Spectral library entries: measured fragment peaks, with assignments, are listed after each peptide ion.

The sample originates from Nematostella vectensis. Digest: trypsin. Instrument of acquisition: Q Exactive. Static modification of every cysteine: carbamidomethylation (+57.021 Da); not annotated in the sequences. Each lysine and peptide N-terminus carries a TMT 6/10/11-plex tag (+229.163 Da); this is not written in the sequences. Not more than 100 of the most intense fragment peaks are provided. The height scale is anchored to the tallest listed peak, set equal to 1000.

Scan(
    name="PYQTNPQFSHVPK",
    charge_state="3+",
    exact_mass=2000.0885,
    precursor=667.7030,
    mz=np.array([101.070, 110.071, 115.086, 120.080, 136.075, 140.047, 158.136, 167.081, 175.118, 176.159, 179.092, 188.159, 197.102, 209.139, 216.097, 225.097, 226.118, 230.169, 237.134, 248.180, 298.174, 309.674, 313.242, 316.198, 324.165, 343.167, 354.155, 355.229, 372.165, 376.274, 440.307, 442.207, 460.217, 462.289, 472.324, 473.327, 473.355, 490.284, 507.311, 562.335, 569.279, 572.394, 590.348, 597.276, 597.341, 618.342, 640.383, 691.392, 696.341, 701.380, 709.453, 719.390, 770.398, 788.406, 796.484, 805.438, 815.422, 833.432, 895.454, 930.484, 943.554, 947.511, 959.486, 1030.547, 1041.517, 1058.542, 1105.593, 1159.606, 1160.589, 1168.657, 1176.626, 1177.624, 1205.609, 1257.600, 1264.635, 1274.631, 1292.640, 1316.737, 1334.751, 1383.689, 1401.725, 1411.690, 1429.700]),
    intensity=np.array([22, 465, 111, 96, 17, 33, 15, 10, 21, 43, 17, 33, 49, 63, 13, 55, 153, 348, 46, 41, 10, 16, 11, 38, 27, 12, 13, 12, 25, 169, 14, 22, 13, 13, 25, 1000, 10, 51, 16, 14, 10, 98, 12, 12, 31, 83, 11, 10, 10, 31, 24, 82, 12, 12, 46, 39, 40, 344, 24, 39, 28, 19, 13, 13, 33, 70, 26, 13, 13, 21, 44, 172, 48, 10, 10, 28, 65, 16, 707, 10, 26, 23, 15]),
    ann=["imm. Q", "imm. H", "", "imm. F", "imm. Y", "", "", "", "", "", "", "", "int. SH-28", "int. HV-28", "int. TN", "int. SH", "int. PQ", "cleaved tag", "int. HV", "", "", "", "", "", "int. SHV", "", "int. FSH-18", "y4^2", "int. FSH", "y1", "", "", "int. PQFS", "a2", "", "y2", "", "b2", "", "", "", "y3", "a3", "int. PQFSH", "", "b3", "", "a4", "int. PQFSHV", "b4-18", "y4", "b4", "", "", "y5", "a5", "b5-18", "b5", "", "b6", "y6", "", "", "a7", "b7-17", "b7", "", "", "", "y8", "", "", "b8", "", "", "b9-18", "b9", "", "", "", "", "b10-18", "b10"]
)
Posterior probability: 99%

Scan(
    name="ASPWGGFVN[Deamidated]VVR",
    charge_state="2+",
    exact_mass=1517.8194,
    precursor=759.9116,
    mz=np.array([110.070, 112.086, 115.085, 116.069, 120.079, 125.070, 136.074, 140.045, 142.096, 157.095, 157.107, 158.090, 158.134, 169.131, 171.147, 175.117, 176.157, 177.100, 185.090, 187.105, 188.157, 199.141, 205.095, 207.121, 215.100, 230.167, 235.116, 248.178, 256.141, 257.157, 262.115, 273.209, 274.183, 284.135, 301.203, 304.161, 314.167, 329.235, 341.157, 356.225, 358.224, 364.696, 370.224, 373.251, 376.271, 388.234, 393.206, 398.177, 419.187, 423.287, 455.277, 466.740, 471.251, 476.206, 485.287, 488.276, 514.349, 516.273, 517.248, 545.243, 566.294, 575.274, 587.344, 616.318, 628.415, 632.277, 633.348, 643.368, 644.311, 671.363, 719.472, 728.382, 734.409, 744.903, 750.902, 785.404, 791.429, 846.365, 848.451, 858.399, 904.476, 932.470, 957.462, 1003.539, 1031.533, 1034.528, 1114.549, 1128.548, 1131.581, 1146.564, 1188.596, 1200.601, 1217.626, 1218.611, 1245.630, 1289.647, 1342.664, 1343.661, 1344.690, 1360.682]),
    intensity=np.array([167, 55, 37, 51, 381, 26, 49, 31, 42, 43, 23, 99, 42, 34, 59, 914, 135, 31, 37, 32, 103, 53, 23, 33, 56, 840, 24, 36, 52, 166, 26, 381, 83, 83, 692, 20, 32, 21, 21, 40, 37, 21, 47, 1000, 90, 609, 75, 27, 24, 23, 25, 66, 54, 60, 20, 68, 34, 32, 25, 39, 28, 22, 39, 20, 23, 24, 24, 104, 33, 184, 316, 122, 24, 76, 142, 321, 96, 34, 238, 22, 143, 273, 20, 22, 61, 166, 32, 22, 800, 679, 35, 48, 22, 358, 133, 218, 23, 140, 82, 560]),
    ann=["", "imm. R-17", "", "", "imm. F", "", "", "", "", "int. SP-28", "y1-18", "y1-17", "", "", "int. VV-28", "y1", "", "int. GF-28", "int. SP", "int. VN[Deamidated]-28", "", "int. VV", "int. GF", "", "int. VN[Deamidated]", "cleaved tag", "", "", "int. PW-28", "y2-17", "int. GGF", "a1", "y2", "int. PW", "b1", "int. GFV", "int. VN[Deamidated]V", "", "int. PWG", "y3-17", "", "", "b2-18", "y3", "", "b2", "", "int. PWGG", "int. GFVN[Deamidated]", "", "", "", "y4-17", "", "b3", "y4", "", "", "", "int. PWGGF", "y10^2", "", "y5", "", "", "", "", "a4", "int. PWGGFV", "b4", "", "b5", "y6", "", "p-18^2", "b6", "y7", "", "y8", "", "a7", "b7", "", "a8", "b8", "y9", "y10-17", "b9-18", "y10", "b9", "", "y11-18", "", "y11", "b10", "", "", "", "b11", ""]
)
Posterior probability: 99%

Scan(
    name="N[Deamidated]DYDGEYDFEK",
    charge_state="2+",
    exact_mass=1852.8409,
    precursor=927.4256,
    mz=np.array([100.103, 102.055, 110.071, 120.081, 136.075, 138.054, 140.046, 150.054, 158.135, 168.065, 171.076, 175.118, 176.159, 182.057, 186.075, 188.159, 204.086, 219.146, 229.165, 230.169, 247.177, 247.196, 248.180, 266.078, 273.211, 279.096, 284.088, 289.094, 307.105, 313.243, 325.114, 329.237, 330.269, 344.193, 345.196, 351.199, 355.192, 362.223, 369.209, 375.272, 376.274, 388.238, 390.200, 433.296, 460.223, 473.327, 487.307, 489.267, 495.256, 505.316, 588.337, 595.289, 623.284, 640.313, 652.384, 666.325, 687.406, 720.300, 737.311, 738.311, 750.383, 767.410, 773.343, 795.332, 846.452, 848.859, 866.465, 878.450, 896.380, 904.422, 918.417, 924.375, 930.473, 959.411, 1059.435, 1059.519, 1087.435, 1098.522, 1116.537, 1139.533, 1184.449, 1202.465, 1231.565, 1237.487, 1349.527, 1352.527, 1394.625, 1450.580, 1478.571, 1491.634, 1496.575, 1496.799, 1509.652, 1539.581, 1578.658, 1606.657, 1624.679, 1678.699, 1695.712, 1696.714]),
    intensity=np.array([31, 13, 39, 47, 49, 36, 176, 17, 50, 36, 18, 47, 170, 20, 16, 130, 32, 22, 32, 902, 15, 30, 382, 38, 157, 14, 23, 14, 41, 17, 25, 19, 15, 21, 1000, 15, 25, 15, 28, 14, 421, 16, 17, 19, 301, 19, 17, 26, 25, 124, 12, 29, 42, 17, 478, 25, 27, 14, 15, 440, 18, 117, 13, 34, 62, 18, 15, 18, 53, 32, 64, 131, 124, 34, 22, 16, 46, 19, 325, 23, 17, 319, 47, 14, 44, 46, 141, 25, 73, 22, 46, 18, 273, 14, 20, 16, 87, 100, 70, 355]),
    ann=["", "imm. E", "", "imm. F", "imm. Y", "", "", "", "", "", "", "", "", "", "", "", "", "", "", "cleaved tag", "", "", "", "", "", "int. DY", "", "", "", "", "", "", "", "", "b1", "", "", "", "", "", "y1", "", "", "", "b2", "", "y2-18", "", "", "y2", "", "a3", "b3", "", "y3", "", "", "b4-18", "", "b4", "y4-17", "y4", "", "b5", "", "", "", "", "a6", "", "p-18^2", "b6", "y5", "", "", "y6", "b7", "y7-18", "y7", "", "b8-18", "b8", "y8", "", "b9", "", "y9", "a10", "b10", "y10-18", "", "", "y10", "", "", "", "", "", "", ""]
)
Posterior probability: 99%